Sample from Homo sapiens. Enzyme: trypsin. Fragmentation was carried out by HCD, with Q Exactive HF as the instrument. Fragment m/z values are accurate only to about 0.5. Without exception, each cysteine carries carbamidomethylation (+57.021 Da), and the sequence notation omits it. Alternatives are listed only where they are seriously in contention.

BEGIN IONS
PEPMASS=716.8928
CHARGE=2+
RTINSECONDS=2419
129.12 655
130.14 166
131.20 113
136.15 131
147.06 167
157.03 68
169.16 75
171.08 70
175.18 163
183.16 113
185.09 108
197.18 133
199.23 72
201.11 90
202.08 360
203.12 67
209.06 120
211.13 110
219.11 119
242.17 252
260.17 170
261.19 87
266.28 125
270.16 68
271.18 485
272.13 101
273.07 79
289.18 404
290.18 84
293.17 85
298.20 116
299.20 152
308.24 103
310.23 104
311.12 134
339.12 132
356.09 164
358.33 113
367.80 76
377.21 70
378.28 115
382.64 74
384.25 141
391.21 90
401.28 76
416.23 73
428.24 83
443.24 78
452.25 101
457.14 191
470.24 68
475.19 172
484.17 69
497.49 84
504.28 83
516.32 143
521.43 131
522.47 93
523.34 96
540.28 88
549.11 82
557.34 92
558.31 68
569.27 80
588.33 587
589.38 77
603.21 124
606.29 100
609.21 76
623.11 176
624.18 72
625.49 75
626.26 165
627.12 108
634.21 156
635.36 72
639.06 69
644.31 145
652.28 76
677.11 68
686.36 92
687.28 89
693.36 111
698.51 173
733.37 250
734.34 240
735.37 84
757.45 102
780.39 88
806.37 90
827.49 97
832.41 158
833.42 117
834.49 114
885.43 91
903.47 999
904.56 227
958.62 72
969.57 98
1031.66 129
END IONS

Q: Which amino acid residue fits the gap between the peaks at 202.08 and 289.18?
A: The step is 87.10; serine (S) has residue mass 87.03 and matches it.

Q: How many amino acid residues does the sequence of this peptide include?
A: The peptide has 13 residues.

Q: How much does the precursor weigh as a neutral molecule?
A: It is 1431.771 Da, since (m/z − 1.00728) × 2 gives that value.

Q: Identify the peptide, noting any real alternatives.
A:
#1 SNSLKPLSMSQLK, probability 0.99

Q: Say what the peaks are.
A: {"147.06": "y1", "260.17": "y2", "475.19": "y4", "606.29": "y5", "693.36": "y6", "806.37": "y7", "903.47": "y8", "452.25": "y8^2", "1031.66": "y9", "516.32": "y9^2", "202.08": "b2", "289.18": "b3", "827.49": "b8", "958.62": "b9", "129.12": "y1-H2O", "242.17": "y2-H2O", "588.33": "y5-H2O", "885.43": "y8-H2O", "443.24": "y8-H2O^2", "185.09": "b2-NH3", "271.18": "b3-H2O", "384.25": "b4-H2O", "589.38": "y5-H2O M+1", "904.56": "y8 M+1"}

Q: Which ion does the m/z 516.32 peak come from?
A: The ion at m/z 516.32 is y9^2, corresponding to the last 9 residues (KPLSMSQLK), charge 2+.

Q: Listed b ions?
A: b2, b3, b8 and b9.

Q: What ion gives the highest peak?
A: Ion: y8. m/z: 903.47. Corresponds to the last 8 residues (PLSMSQLK), charge 1+.

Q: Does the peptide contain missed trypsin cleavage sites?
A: The peptide contains none.